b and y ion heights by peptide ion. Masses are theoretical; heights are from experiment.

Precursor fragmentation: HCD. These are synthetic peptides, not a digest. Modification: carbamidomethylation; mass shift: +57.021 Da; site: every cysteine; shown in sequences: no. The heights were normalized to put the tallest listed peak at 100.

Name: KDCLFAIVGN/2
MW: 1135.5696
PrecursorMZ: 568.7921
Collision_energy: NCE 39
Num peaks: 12
133.061 100 y1
190.082 78 y2
244.129 16 b2
289.151 23 y3
332.660 2 b5^2
402.235 1 y4
404.160 8 b3
517.244 14 b4
664.312 14 b5
735.349 48 b6
848.433 23 b7
947.502 2 b8

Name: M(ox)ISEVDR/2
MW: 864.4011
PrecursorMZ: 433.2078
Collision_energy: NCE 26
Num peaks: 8
175.119 12 y1
261.127 16 b2
290.146 10 y2
348.159 5 b3
389.214 18 y3
518.257 16 y4
605.289 100 y5
718.373 12 y6

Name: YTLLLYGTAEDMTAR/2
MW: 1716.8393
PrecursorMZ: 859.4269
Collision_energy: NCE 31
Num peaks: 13
175.119 20 y1
265.118 10 b2
378.202 23 b3
478.244 26 y4
491.286 19 b4
593.271 9 y5
722.314 8 y6
793.351 14 y7
894.399 9 y8
951.420 99 y9
1114.483 100 y10
1227.567 60 y11
1340.651 10 y12